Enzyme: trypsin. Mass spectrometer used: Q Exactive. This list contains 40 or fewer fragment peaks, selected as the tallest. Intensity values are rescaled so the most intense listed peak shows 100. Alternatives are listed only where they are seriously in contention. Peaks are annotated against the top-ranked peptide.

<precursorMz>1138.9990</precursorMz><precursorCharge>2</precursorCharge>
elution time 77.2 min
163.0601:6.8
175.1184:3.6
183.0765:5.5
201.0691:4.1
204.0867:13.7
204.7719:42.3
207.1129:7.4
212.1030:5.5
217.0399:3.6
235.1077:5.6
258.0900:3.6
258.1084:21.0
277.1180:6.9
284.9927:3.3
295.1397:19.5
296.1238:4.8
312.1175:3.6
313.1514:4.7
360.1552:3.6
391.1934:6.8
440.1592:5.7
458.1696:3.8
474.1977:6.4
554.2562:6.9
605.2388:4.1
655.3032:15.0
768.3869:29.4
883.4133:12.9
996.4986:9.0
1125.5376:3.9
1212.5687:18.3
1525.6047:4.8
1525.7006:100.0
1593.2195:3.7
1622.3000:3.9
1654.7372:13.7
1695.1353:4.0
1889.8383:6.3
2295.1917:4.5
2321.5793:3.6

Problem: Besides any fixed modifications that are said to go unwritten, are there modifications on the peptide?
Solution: None.

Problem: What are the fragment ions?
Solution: y1 +R = 175.1184, y3 +SE = 391.1934, y4 +Y = 554.2562, y5 +T = 655.3032, y6 +L = 768.3869, y7 +D = 883.4133, y8 +L = 996.4986, y9 +E = 1125.5376, y10 +S = 1212.5687, y13 +PSE = 1525.7006, y14 +E = 1654.7372, b3 +EAG = 258.1084, b2-H2O = 183.0765, b5-H2O = 458.1696, b6-H2O = 605.2388, SF-CO internal = 207.1129, SF internal = 235.1077, FE internal = 277.1180

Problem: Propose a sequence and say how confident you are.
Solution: EAGMSFEPSESELDLTYSER
Conf.: almost certain

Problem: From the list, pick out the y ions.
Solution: y1, y3, y4, y5, y6, y7, y8, y9, y10, y13 and y14.

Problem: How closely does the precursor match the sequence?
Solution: Theory gives m/z 1138.9968; the error is then +1.9 ppm.

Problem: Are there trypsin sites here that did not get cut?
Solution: The peptide contains none.

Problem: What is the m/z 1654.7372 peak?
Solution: For m/z 1654.7372, the assignment is y14: the last 14 residues (EPSESELDLTYSER), charge 1+.